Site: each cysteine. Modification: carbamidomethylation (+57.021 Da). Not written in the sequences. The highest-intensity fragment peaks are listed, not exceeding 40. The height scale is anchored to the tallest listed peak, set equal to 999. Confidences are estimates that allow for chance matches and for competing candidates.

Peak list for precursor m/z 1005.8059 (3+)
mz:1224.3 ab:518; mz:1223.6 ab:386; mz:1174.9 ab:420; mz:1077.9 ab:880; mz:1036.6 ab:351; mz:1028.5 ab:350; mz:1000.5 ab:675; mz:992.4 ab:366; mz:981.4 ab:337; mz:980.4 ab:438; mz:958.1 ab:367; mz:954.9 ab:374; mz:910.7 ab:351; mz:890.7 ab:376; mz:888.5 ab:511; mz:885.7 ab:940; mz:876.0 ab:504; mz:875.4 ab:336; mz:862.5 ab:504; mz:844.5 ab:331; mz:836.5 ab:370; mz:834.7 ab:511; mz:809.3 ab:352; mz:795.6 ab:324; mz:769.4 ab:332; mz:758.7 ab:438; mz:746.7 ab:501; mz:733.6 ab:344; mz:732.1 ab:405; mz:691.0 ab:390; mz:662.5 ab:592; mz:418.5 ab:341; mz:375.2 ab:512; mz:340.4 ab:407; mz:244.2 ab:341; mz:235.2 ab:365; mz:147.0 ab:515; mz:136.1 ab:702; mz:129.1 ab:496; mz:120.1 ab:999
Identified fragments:
| m/z | ion |
|---|---|
| 147.0 | y1 |
| 885.7 | y15^2 |
| 1077.9 | y19^2 |
| 1174.9 | y21^2 |
| 862.5 | b8 |
| 910.7 | b18^2 |
| 954.9 | b19^2 |
| 1223.6 | b23^2 |
| 129.1 | y1-H2O |
| 875.4 | b17^2 or y23^3 |
| 120.1 | imm F |
| 136.1 | imm Y |
Best match: SAFSFQGHPEASPGPHDASYLFDYFIK (0.90)
Modified residues: none
Elemental formula: C142H191N33O41
Precursor mass error: +2.8 ppm
Matched intensity: 37%
Bond coverage: 7 of 26
Precursor neutral mass: 3014.396 Da
Order taken from the database: S1-Q6, G7-H8, P9-S12, P13-A18, Y20-D23, Y24-I26

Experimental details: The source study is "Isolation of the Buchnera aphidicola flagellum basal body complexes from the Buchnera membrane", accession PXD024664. The sample originates from Buchnera aphidicola str. APS (Acyrthosiphon pisum). Experimental condition: strain: APS (symbiont of Acyrthosiphon pisum); material: Buchnera cells isolated from pea aphids; host: Acyrthosiphon pisum line LSR1, 4th instar. The peptides come from proteins digested with trypsin. Analysis was carried out on Orbitrap Fusion. The fragment scans are low resolution (about ±0.5 m/z).